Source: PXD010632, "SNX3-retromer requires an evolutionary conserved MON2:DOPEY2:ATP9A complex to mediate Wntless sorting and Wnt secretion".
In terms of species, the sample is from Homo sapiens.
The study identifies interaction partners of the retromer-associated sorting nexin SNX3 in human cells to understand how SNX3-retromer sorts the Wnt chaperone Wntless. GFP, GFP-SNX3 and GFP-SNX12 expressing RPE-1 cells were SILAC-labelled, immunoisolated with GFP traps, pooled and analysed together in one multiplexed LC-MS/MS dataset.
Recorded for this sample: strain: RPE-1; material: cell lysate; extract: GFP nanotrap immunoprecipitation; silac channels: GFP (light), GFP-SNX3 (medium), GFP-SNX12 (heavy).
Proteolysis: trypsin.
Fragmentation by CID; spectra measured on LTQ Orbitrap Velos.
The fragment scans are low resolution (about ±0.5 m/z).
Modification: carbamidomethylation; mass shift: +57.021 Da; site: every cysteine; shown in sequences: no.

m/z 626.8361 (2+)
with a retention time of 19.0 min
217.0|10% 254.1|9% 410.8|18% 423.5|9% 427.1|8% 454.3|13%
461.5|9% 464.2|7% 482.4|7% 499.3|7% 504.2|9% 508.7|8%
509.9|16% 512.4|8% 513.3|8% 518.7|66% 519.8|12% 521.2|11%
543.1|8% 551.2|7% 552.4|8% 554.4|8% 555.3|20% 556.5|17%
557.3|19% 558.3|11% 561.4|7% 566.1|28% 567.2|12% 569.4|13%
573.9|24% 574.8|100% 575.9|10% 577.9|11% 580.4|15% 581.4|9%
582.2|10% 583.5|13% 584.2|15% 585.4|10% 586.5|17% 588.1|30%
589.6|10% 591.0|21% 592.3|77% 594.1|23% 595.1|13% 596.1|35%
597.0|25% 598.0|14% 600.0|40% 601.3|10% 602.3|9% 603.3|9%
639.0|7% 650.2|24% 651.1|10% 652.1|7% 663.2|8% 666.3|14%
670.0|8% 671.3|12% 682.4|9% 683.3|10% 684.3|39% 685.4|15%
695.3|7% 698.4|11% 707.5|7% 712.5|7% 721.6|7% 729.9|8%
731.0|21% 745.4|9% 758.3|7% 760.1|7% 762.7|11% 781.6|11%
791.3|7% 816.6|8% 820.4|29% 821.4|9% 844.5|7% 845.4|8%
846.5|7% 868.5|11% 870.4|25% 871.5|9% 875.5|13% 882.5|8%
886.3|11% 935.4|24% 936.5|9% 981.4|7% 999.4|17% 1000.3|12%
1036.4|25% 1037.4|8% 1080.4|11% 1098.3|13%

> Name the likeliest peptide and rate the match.
- SETDK(+8.01)ETSLVK(+8.01) (very strong)

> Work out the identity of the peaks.
217.0,b2
254.1,y2
410.8,y7²⁺
454.3,y4
518.7,y9²⁺
551.2,b5-H2O
555.3,y5
583.5,y10²⁺
666.3,y6-H2O
684.3,y6
685.4,y6+i
820.4,y7
821.4,y7+i
886.3,b8
935.4,y8
936.5,y8+i
981.4,b9-H2O
999.4,b9
1000.3,b9+i
1036.4,y9
1037.4,y9+i
1080.4,b10-H2O

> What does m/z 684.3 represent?
The ion observed at m/z 684.3 is y6. It represents the last 6 residues (ETSLVK), charge 1+.

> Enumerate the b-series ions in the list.
b2, b8 and b9.

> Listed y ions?
y2, y4, y5, y6, y7, y8, y9 and y10.

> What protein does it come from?
Centrosomal protein of 170 kDa (CEP170, Q5SW79), residues 732 to 742.